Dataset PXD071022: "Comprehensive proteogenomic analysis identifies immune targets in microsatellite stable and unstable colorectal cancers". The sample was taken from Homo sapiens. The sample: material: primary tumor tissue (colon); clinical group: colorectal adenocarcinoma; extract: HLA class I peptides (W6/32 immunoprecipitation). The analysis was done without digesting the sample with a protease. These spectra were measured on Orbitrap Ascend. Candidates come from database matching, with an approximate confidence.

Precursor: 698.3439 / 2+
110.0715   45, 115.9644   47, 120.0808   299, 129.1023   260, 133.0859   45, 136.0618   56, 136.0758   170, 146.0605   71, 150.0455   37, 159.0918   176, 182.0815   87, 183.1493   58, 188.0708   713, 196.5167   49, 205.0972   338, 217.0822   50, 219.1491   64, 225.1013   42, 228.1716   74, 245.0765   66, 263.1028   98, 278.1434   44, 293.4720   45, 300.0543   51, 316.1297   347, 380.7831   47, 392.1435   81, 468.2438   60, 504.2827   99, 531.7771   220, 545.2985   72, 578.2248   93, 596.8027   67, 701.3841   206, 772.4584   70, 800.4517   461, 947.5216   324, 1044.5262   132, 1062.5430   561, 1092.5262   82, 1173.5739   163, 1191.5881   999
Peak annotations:
m/z 205.0972: y(1) +W
m/z 228.1716: b(2) +KV
m/z 701.3841: b(6)
m/z 800.4517: b(7) +V
m/z 947.5216: b(8) +F
m/z 1062.5430: b(9) +D
m/z 531.7771: b(9) 2+
m/z 1191.5881: b(10) +E
m/z 316.1297: y(2)-H2O
m/z 578.2248: y(4)-H2O
m/z 1173.5739: b(10)-H2O
m/z 772.4584: a(7)
m/z 217.0822: int(SE)
m/z 245.0765: int(DE)
m/z 263.1028: int(FD)
m/z 392.1435: int(FDE)
m/z 120.0808: imm(F)
m/z 159.0918: imm(W)
Putative peptide: KVKSEEVFDEW 99%
Calculated mass: 1394.6718 Da
Explained intensity: 65%
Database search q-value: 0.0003
Source protein: Oxysterol-binding protein-related protein 3 (OSBPL3, Q9H4L5)
Organism: Homo sapiens
Observed mass: 1394.673 Da
Order taken from the database: K1-V2, K3-E6